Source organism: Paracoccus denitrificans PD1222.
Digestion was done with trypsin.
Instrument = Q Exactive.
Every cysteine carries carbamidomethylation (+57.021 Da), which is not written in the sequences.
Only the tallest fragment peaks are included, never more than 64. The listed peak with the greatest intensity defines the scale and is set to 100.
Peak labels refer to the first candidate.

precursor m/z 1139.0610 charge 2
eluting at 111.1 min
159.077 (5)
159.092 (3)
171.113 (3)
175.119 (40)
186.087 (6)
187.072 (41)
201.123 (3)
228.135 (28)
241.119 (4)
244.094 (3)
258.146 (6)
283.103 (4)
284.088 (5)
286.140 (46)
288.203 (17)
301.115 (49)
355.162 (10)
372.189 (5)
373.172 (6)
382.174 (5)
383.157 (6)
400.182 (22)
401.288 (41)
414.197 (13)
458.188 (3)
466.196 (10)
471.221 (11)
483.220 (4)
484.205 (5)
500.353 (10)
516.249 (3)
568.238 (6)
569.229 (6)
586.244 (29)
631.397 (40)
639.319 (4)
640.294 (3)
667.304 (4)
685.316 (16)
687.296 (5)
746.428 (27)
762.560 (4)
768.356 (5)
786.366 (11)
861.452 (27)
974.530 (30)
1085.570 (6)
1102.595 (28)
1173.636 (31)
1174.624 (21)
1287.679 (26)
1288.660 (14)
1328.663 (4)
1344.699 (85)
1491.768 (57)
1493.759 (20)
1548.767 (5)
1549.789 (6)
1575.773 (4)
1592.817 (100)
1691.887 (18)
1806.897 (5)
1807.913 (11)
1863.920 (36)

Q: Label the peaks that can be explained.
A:
y1+ 175.12
y2+ 288.20
y3+ 401.29
y4+ 500.35
y5+ 631.40
y6+ 746.43
y7+ 861.45
y8+ 974.53
y9+ 1102.60
y10+ 1173.64
y11+ 1287.68
y12+ 1344.70
y13+ 1491.77
y14+ 1592.82
y15+ 1691.89
y16+ 1806.90
y17+ 1863.92
b2+ 187.07
b3+ 286.14
b4+ 414.20
b5+ 471.22
b6+ 586.24
b7+ 685.32
b8+ 786.37
y9-NH3+ 1085.57
y14-NH3+ 1575.77
b6-H2O+ 568.24
b6-NH3+ 569.23
b7-H2O+ 667.30
b8-H2O+ 768.36
a2+ 159.08
a3+ 258.15
internal AV 171.11
internal QG 186.09
internal VT 201.12
internal VQ 228.14
internal QGD 301.12
internal GDVT 373.17
internal VQGD 400.18

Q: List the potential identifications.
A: DAVQGDVTFGNAQLDDMVLLR
Estimated confidence: firm

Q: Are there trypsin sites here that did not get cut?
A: Zero missed sites.

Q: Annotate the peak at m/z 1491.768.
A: For m/z 1491.768, the assignment is y13+: the last 13 residues (FGNAQLDDMVLLR), charge 1+.